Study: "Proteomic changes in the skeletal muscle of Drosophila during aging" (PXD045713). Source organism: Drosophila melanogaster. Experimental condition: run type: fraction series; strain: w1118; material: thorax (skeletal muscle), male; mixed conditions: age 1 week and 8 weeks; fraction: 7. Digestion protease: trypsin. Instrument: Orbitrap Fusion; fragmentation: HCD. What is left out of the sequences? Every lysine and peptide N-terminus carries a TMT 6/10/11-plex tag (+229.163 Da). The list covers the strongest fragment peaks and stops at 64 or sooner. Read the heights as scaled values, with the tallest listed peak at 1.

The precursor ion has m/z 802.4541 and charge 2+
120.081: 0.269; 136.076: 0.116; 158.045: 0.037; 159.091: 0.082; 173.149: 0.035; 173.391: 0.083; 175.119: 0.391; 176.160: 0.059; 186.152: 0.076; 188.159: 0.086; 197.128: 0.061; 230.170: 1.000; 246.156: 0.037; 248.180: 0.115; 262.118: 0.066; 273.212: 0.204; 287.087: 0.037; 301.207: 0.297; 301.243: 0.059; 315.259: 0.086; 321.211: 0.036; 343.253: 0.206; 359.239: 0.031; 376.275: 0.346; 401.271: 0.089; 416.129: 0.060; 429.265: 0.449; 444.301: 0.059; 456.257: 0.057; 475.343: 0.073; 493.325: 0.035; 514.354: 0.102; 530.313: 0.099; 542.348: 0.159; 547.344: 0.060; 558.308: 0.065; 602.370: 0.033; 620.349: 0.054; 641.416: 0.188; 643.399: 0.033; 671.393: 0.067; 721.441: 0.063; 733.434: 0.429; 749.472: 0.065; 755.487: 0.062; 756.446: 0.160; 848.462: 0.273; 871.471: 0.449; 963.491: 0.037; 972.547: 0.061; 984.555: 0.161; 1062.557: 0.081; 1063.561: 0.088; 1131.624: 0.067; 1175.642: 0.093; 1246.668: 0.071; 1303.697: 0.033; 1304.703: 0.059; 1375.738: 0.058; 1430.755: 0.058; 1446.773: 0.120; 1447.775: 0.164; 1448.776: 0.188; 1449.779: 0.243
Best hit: AQIVDDLFNLAR (confident, 99%)
Modifications: only the fixed ones; Molecular formula: C69[13C]4H119N18[15N]O21; Calculated monoisotopic mass: 1602.8932 Da; Error: +0.2 ppm; Matched intensity: 61%; Cleavages seen: 11 of 11; Residues whose order the peaks leave open: none
Fragment ions:
120.081: 0.269 <immonium F>; 136.076: 0.116 <?>; 158.045: 0.037 <?>; 159.091: 0.082 <?>; 173.149: 0.035 <?>; 173.391: 0.083 <?>; 175.119: 0.391 <y1>; 176.160: 0.059 <?>; 186.152: 0.076 <?>; 188.159: 0.086 <?>; 197.128: 0.061 <?>; 230.170: 1.000 <whole tag>; 246.156: 0.037 <y2>; 248.180: 0.115 <?>; 262.118: 0.066 <internal-FN>; 273.212: 0.204 <a1>; 287.087: 0.037 <?>; 301.207: 0.297 <b1>; 301.243: 0.059 <?>; 315.259: 0.086 <?>; 321.211: 0.036 <?>; 343.253: 0.206 <?>; 359.239: 0.031 <y3>; 376.275: 0.346 <?>; 401.271: 0.089 <a2>; 416.129: 0.060 <?>; 429.265: 0.449 <b2>; 444.301: 0.059 <?>; 456.257: 0.057 <y4-17>; 475.343: 0.073 <?>; 493.325: 0.035 <?>; 514.354: 0.102 <a3>; 530.313: 0.099 <?>; 542.348: 0.159 <b3>; 547.344: 0.060 <?>; 558.308: 0.065 <?>; 602.370: 0.033 <?>; 620.349: 0.054 <y5>; 641.416: 0.188 <b4>; 643.399: 0.033 <?>; 671.393: 0.067 <?>; 721.441: 0.063 <?>; 733.434: 0.429 <y6>; 749.472: 0.065 <?>; 755.487: 0.062 <?>; 756.446: 0.160 <b5>; 848.462: 0.273 <y7>; 871.471: 0.449 <b6>; 963.491: 0.037 <y8>; 972.547: 0.061 <?>; 984.555: 0.161 <b7>; 1062.557: 0.081 <y9>; 1063.561: 0.088 <y9 isotope>; 1131.624: 0.067 <b8>; 1175.642: 0.093 <y10>; 1246.668: 0.071 <?>; 1303.697: 0.033 <y11>; 1304.703: 0.059 <?>; 1375.738: 0.058 <?>; 1430.755: 0.058 <?>; 1446.773: 0.120 <?>; 1447.775: 0.164 <?>; 1448.776: 0.188 <?>; 1449.779: 0.243 <?>